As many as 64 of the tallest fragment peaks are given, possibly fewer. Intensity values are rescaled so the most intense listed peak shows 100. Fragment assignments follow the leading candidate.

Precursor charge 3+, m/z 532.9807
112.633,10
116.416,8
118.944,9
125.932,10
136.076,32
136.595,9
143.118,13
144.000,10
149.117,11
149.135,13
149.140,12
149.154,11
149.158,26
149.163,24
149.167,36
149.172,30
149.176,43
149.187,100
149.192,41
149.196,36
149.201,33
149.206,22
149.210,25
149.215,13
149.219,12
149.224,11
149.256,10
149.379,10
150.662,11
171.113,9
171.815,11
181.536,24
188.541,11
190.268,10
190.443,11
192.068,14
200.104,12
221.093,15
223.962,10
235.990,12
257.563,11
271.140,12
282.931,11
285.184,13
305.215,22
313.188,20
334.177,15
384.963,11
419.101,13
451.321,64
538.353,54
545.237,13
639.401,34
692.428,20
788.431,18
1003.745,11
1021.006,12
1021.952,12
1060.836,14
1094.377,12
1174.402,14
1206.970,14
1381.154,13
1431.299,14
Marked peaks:
y1 +K[+304.2071]	451.321
y2 +S	538.353
y3 +T	639.401
b2 +YG	221.093
b3 +L	334.177
b8	788.431
y4-H2O	692.428
int. QAA	271.140
int. IQA	313.188
Y immonium	136.076
intact tag	305.215
Matches:
#1 YGLIQAAAVATSK[+304.2071] (0.99)
Mods: a TMTpro tag on K13
Calculated monoisotopic mass: 1595.9207 Da
Bonds covered: 6 of 12
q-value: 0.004
Organism: Mus musculus

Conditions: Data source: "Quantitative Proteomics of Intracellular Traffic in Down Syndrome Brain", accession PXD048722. The specimen is from Mus musculus. The sample: strain: Ts65Dn x B6C3F1 offspring; material: cerebral cortex synaptic fraction; extract: Triton-insoluble synaptic fraction. The enzyme used for digestion was trypsin. Spectra from Orbitrap Fusion.